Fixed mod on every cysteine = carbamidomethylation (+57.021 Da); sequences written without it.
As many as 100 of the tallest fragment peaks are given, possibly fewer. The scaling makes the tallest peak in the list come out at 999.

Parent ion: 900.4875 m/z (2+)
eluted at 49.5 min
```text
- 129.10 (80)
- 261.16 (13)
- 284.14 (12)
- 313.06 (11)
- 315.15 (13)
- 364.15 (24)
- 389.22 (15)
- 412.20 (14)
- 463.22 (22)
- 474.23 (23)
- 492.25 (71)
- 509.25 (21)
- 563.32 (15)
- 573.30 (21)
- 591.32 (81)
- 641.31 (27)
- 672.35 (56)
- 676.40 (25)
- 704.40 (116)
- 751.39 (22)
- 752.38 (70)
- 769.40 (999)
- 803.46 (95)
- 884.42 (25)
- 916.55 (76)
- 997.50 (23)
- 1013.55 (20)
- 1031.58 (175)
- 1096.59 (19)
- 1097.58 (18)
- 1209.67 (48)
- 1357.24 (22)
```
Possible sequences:
1. KTFDVIVIDPPWQNK [confident, 99%]
Mods: none
Formula: C85H130N20O23
Mass error: -0.7 ppm
Matched intensity: 93%
Bonds covered: 9 of 14
Observed mass: 1798.960 Da
Ions assigned: [(129.10, "y1-H2O"), (261.16, "y2"), (315.15, "internal WQ"), (364.15, "internal TFD"), (389.22, "y3"), (412.20, "internal PWQ"), (474.23, "b4-H2O"), (492.25, "b4"), (509.25, "internal PPWQ"), (563.32, "a5"), (573.30, "b5-H2O"), (591.32, "b5"), (672.35, "y5"), (676.40, "a6"), (704.40, "b6"), (752.38, "y6-NH3"), (769.40, "y6"), (803.46, "b7"), (884.42, "y7"), (916.55, "b8"), (997.50, "y8"), (1031.58, "b9"), (1096.59, "y9"), (1209.67, "y10")]

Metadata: Taxon: Homo sapiens. Protease for the digest: trypsin. The method of fragmentation was HCD.